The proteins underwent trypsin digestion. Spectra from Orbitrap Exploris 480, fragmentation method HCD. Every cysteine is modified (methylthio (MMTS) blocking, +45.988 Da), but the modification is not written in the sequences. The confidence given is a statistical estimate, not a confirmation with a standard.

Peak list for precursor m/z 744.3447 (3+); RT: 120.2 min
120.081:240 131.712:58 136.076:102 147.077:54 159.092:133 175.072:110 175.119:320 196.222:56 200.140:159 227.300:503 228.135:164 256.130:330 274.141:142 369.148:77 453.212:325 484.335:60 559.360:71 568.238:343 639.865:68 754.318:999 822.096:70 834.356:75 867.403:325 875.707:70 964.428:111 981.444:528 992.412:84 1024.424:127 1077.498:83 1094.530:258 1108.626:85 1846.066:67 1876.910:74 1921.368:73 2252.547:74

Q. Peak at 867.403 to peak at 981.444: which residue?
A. Gap: 114.041 | Match: asparagine (N) | Residue mass: 114.043

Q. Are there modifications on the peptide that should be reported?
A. No modification to report.

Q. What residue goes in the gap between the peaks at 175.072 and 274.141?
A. Spacing 99.069 -> valine (V), residue mass 99.068.

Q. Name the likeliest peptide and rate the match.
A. SSVFGSSAEDGLLNIWDYDR
ID confidence: 0.99

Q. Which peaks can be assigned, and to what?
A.
y5	754.32
y7	981.44
y4	568.24
b3-H2O	256.13
y3	453.21
y6	867.40
y1	175.12
y8	1094.53
imm F	120.08
LN internal	228.14
LN-CO internal	200.14
b3	274.14
imm W	159.09
b11	1024.42
y7-NH3	964.43
b2	175.07
imm Y	136.08
y8-NH3	1077.50
y5-NH3++	369.15
a2	147.08

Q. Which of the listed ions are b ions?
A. b2, b3 and b11.

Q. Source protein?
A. WD-40 repeat-containing protein MSI4 (MSI4, O22607), residues 399 to 418.

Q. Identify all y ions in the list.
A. y1, y3, y4, y5, y6, y7 and y8.